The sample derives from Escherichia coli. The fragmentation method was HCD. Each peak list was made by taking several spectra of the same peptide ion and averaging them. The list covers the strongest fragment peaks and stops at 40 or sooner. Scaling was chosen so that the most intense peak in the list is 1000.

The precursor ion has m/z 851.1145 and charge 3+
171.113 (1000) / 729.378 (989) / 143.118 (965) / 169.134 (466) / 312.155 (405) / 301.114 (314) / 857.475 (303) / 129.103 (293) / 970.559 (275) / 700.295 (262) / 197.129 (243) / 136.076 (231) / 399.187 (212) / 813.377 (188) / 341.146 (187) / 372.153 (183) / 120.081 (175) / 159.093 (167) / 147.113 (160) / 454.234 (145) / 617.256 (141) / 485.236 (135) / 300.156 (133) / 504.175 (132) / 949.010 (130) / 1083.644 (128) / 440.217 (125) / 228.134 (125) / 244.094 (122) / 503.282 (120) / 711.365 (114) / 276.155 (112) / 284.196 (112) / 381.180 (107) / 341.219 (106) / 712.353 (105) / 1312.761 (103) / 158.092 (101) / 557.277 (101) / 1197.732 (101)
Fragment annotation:
147.11: y1 +K
276.16: y2 +E
503.28: y4 +NL
729.38: y6 +PE
857.48: y7 +K
970.56: y8 +L
1083.64: y9 +I
171.11: b2 +AV
284.20: b3 +L
341.22: b4 +G
129.10: y1-H2O
711.37: y6-H2O
712.35: y6-NH3
143.12: a2
169.13: int PV-CO
197.13: int PV
228.13: int NL
244.09: int EN
300.16: int LGE
312.16: int PVD
341.15: int PEN
399.19: int PVDS
454.23: int PENL
504.18: int DSWD
700.30: int PVDSWD
159.09: W immonium
Ranking: {"AVLGEN(deam)APVDSWDLILKPENLEK": "90%"}
Chemical formula: C115H183N27O38
Intensity explained: 78%
Bonds covered: 10 of 22
Residues whose order the peaks leave open: A1-V2, E5-L14, P18-E19, N20-L21